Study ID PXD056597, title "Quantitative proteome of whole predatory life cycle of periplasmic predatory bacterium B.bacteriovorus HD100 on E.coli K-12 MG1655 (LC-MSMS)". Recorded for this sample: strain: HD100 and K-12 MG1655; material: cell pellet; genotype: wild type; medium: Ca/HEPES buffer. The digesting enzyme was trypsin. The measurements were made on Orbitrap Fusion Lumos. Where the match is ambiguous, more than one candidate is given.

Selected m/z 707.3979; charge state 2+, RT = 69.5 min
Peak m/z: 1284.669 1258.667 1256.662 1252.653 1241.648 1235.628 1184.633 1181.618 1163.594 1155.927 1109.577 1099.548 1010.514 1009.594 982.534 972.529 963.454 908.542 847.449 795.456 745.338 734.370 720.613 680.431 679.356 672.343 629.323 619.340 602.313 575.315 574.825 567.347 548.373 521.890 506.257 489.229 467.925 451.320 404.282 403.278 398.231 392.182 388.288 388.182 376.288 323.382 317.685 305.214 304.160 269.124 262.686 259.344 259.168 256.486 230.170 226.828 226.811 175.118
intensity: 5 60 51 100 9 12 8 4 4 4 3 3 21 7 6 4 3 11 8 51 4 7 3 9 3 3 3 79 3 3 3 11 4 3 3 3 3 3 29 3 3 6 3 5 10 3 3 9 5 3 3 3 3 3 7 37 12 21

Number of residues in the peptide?
Number of residues: 9.

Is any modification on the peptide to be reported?
Yes. The peptide carries the following: a TMTpro tag on the N-terminus.

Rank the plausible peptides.
(tmtpro)-VYLDLTTER
Match confidence: confident

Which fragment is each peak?
* 175.118 = y1
* 304.160 = y2
* 305.214 = tag ion
* 376.288 = a1
* 388.182 = y3-NH3
* 392.182 = internal-YLD
* 404.282 = b1
* 489.229 = y4-NH3
* 506.257 = y4
* 567.347 = b2
* 602.313 = y5-NH3
* 619.340 = y5
* 680.431 = b3
* 734.370 = y6
* 795.456 = b4
* 847.449 = y7
* 908.542 = b5
* 1009.594 = b6
* 1010.514 = y8

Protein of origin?
Gene product involved in ubiquinone production (aarF, Q6MQN8), residues 188 to 196.

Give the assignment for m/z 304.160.
The annotation at m/z 304.160 is y2, which stands for the last 2 residues (ER), charge 1+.

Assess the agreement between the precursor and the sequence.
Referenced to the computed m/z of 707.3991, the error is -1.7 ppm.